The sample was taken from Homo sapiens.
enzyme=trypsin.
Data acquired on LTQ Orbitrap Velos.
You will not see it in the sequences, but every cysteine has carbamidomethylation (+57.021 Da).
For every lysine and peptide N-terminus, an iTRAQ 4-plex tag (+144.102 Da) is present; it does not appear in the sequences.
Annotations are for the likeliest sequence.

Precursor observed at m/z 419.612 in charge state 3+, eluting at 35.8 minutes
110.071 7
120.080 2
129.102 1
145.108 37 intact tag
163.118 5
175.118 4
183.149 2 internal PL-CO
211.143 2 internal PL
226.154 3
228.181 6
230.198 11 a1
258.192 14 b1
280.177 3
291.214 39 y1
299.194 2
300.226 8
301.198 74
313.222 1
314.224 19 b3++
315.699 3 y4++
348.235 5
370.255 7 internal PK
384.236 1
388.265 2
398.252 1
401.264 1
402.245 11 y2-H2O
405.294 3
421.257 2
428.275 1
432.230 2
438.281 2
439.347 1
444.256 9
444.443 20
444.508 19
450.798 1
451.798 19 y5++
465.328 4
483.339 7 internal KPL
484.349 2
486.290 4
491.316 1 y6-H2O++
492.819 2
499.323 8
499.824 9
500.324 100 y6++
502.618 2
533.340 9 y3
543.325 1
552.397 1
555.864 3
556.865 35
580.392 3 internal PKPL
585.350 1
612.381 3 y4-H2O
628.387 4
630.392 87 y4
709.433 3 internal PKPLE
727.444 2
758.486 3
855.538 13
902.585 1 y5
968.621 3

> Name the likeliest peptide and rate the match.
#1 LPKPLEK (fairly confident, 95%)

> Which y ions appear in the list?
y1, y3, y4, y5 and y6.

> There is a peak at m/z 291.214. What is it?
m/z 291.214 is assigned as y1, that is, the last residue (K), charge 1+.

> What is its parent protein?
G2/mitotic-specific cyclin-B1 (CCNB1, P14635), residues 79 to 85.